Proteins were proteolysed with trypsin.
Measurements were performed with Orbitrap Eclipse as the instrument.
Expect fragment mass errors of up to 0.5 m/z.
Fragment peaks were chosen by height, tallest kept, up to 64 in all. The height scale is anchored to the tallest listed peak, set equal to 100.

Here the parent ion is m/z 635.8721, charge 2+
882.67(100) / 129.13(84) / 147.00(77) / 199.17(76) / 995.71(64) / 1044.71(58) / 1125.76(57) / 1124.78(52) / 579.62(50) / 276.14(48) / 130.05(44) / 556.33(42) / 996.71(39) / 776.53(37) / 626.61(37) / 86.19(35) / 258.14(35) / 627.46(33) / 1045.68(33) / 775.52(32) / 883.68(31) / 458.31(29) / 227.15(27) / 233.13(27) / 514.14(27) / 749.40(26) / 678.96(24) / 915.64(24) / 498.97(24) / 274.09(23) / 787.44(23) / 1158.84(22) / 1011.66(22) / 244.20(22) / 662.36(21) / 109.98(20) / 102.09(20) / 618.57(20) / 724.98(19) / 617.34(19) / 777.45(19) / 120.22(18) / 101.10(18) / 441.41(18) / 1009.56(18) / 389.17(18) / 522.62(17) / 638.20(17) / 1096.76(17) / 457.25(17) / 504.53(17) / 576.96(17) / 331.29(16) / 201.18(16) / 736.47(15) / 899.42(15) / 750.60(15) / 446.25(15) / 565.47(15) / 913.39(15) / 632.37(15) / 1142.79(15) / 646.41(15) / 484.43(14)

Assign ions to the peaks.
129.13 -> y1-H2O, 147.00 -> y1, 199.17 -> a2, 227.15 -> b2, 276.14 -> y2, 389.17 -> y3, 441.41 -> a4, 458.31 -> y7²⁺, 579.62 -> y9²⁺, 626.61 -> p-H2O²⁺, 646.41 -> y5, 736.47 -> b6-NH3, 882.67 -> b7, 883.68 -> b7 13C, 915.64 -> y7, 995.71 -> b8, 996.71 -> b8 13C, 1044.71 -> y8, 1045.68 -> y8 13C, 1124.78 -> b9

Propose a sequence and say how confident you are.
LLELRQEIEK, probability 0.99

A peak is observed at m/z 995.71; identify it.
The annotation at m/z 995.71 is b8, which stands for the first 8 residues (LLELRQEI), charge 1+.

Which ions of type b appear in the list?
b2, b7, b8 and b9.

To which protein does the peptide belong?
Uncharacterized protein (TGRH88_028020, A0A7J6K6Q1), residues 1906 to 1915.

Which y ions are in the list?
y1, y2, y3, y5, y7, y8 and y9.